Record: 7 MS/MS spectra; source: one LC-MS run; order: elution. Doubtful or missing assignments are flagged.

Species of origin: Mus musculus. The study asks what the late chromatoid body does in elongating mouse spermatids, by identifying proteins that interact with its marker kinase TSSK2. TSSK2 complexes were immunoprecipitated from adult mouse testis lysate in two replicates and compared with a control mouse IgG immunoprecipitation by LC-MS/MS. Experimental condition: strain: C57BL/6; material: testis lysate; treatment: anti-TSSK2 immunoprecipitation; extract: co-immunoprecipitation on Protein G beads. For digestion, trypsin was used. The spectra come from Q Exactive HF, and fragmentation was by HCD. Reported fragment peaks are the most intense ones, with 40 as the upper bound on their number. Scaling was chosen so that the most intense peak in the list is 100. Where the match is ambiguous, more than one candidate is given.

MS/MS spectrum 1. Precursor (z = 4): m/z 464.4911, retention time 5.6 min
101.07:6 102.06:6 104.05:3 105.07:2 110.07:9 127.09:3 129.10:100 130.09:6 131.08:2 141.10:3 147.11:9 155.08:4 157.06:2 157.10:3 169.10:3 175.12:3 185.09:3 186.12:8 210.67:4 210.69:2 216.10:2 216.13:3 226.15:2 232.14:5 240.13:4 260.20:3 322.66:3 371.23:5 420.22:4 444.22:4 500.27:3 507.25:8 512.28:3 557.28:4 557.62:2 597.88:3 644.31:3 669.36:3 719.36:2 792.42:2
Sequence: GKPSQSQKQELHSGTSR (probable)
Peak annotations: 175.12 [y1 +R] | 420.22 [y4 +GTS] | 507.25 [y5 +S] | 644.31 [y6 +H] | 322.66 [y6²⁺] | 557.28 [y15³⁺] | 186.12 [b2 +GK] | 169.10 [b2-NH3] | 101.07 [imm Q] | 102.06 [imm E] | 110.07 [imm H]

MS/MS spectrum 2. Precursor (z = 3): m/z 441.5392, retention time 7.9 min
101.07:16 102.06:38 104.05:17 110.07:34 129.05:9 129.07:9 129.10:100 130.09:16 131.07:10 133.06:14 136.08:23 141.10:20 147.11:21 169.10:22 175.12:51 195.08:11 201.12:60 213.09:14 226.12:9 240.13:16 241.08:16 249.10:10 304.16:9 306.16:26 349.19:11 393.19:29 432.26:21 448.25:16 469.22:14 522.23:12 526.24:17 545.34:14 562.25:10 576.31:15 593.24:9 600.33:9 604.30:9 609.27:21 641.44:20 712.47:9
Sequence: DLKNQDSESMR (confident)
Peak annotations: 175.12 [y1 +R] | 306.16 [y2 +M] | 393.19 [y3 +S] | 522.23 [y4 +E] | 609.27 [y5 +S] | 604.30 [y10²⁺] | 201.12 [a2] | 101.07 [imm Q] | 102.06 [imm E] | 104.05 [imm M]

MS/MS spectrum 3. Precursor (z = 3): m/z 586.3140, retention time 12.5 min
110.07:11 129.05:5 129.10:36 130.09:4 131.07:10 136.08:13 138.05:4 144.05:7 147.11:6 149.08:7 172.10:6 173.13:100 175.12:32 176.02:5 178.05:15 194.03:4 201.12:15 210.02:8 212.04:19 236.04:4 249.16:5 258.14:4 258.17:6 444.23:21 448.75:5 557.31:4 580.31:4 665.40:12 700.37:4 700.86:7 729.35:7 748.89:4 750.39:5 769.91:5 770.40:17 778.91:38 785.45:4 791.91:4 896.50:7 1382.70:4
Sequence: SIGTANRPMGAGEALRR (probable)
Peak annotations: 175.12 [y1 +R] | 258.17 [y4²⁺ +ALR] | 750.39 [y14²⁺] | 778.91 [y15²⁺ +G] | 557.31 [y16³⁺ +I] | 201.12 [b2 +SI] | 258.14 [b3 +G] | 700.37 [b7] | 791.91 [b16²⁺] | 769.91 [y15-H2O²⁺] | 770.40 [y15-NH3²⁺] | 173.13 [a2] | 580.31 [precursor-H2O³⁺]

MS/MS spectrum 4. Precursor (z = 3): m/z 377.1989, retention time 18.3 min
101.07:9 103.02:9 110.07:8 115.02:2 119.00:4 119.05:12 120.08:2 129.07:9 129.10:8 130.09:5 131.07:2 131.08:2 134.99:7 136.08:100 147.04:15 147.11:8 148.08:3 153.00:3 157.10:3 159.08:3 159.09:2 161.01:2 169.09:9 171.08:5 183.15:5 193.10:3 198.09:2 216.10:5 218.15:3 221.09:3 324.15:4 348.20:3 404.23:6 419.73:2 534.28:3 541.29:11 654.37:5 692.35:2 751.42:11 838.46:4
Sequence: YGASPLHWAK (confident)
Peak annotations: 147.11 [y1 +K] | 218.15 [y2 +A] | 404.23 [y3 +W] | 541.29 [y4 +H] | 654.37 [y5 +L] | 751.42 [y6 +P] | 838.46 [y7 +S] | 419.73 [y7²⁺] | 221.09 [b2 +YG] | 129.10 [y1-H2O] | 130.09 [y1-NH3] | 193.10 [a2] | 101.07 [int GA-CO] | 129.07 [int GA] | 131.08 [int AS-CO] | 159.08 [int AS] | 198.09 [int GAS-H2O] | 216.10 [int GAS] | 324.15 [int HW] | 348.20 [int PLH] | 534.28 [int PLHW] | 110.07 [imm H] | 136.08 [imm Y] | 159.09 [imm W]

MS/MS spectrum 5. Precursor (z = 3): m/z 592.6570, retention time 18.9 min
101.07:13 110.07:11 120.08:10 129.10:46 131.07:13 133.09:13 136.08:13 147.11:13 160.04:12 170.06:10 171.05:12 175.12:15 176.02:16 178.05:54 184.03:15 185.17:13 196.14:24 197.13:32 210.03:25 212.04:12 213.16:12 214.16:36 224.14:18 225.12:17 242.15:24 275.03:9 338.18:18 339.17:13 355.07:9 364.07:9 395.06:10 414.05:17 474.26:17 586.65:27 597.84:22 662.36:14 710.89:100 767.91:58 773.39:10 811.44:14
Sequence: QLNPENIRPGGPAGLSR (probable)
Peak annotations: 175.12 [y1 +R] | 811.44 [y9] | 597.84 [y12²⁺ +NIR] | 662.36 [y13²⁺ +E] | 710.89 [y14²⁺ +P] | 767.91 [y15²⁺ +N] | 242.15 [b2 +QL] | 224.14 [b2-H2O] | 225.12 [b2-NH3] | 338.18 [b3-H2O] | 339.17 [b3-NH3] | 474.26 [b8-H2O²⁺] | 101.07 [a1] | 214.16 [a2] | 586.65 [precursor-H2O³⁺]

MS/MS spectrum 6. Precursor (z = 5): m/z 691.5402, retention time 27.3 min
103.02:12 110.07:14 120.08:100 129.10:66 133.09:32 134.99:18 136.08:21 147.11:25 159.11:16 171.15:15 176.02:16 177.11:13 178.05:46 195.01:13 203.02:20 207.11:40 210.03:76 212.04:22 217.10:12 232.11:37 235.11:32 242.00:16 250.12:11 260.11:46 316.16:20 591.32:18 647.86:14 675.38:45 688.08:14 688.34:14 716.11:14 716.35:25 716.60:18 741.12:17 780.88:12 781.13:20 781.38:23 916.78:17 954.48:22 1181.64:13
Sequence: FSVC[Carbamidomethyl]VLGDQQHC[Carbamidomethyl]DEAKAVDIPHMDIEALKK (possible)
Peak annotations: 147.11 [y1 +K] | 1181.64 [y10] | 591.32 [y10²⁺] | 647.86 [y11²⁺ +I] | 916.78 [y24³⁺] | 954.48 [y25³⁺ +L] | 235.11 [b2 +FS] | 129.10 [y1-H2O] | 217.10 [b2-H2O] | 316.16 [b3-H2O] | 207.11 [a2] | 110.07 [imm H] | 120.08 [imm F]

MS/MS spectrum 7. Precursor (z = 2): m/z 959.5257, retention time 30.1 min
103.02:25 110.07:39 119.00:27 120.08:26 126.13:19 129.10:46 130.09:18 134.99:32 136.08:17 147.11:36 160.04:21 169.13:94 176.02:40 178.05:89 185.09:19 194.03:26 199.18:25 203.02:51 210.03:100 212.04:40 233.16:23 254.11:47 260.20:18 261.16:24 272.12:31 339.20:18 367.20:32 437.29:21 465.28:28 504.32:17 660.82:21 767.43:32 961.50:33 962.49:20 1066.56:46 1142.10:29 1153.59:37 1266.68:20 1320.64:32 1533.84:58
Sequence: SPSLPGLLSPLNQSSPAPR (probable)
Peak annotations: 1066.56 [y10] | 1153.59 [y11 +S] | 1266.68 [y12 +L] | 1533.84 [y15 +PGL] | 767.43 [y15²⁺] | 185.09 [b2 +SP] | 272.12 [b3 +S] | 254.11 [b3-H2O] | 367.20 [b4-H2O]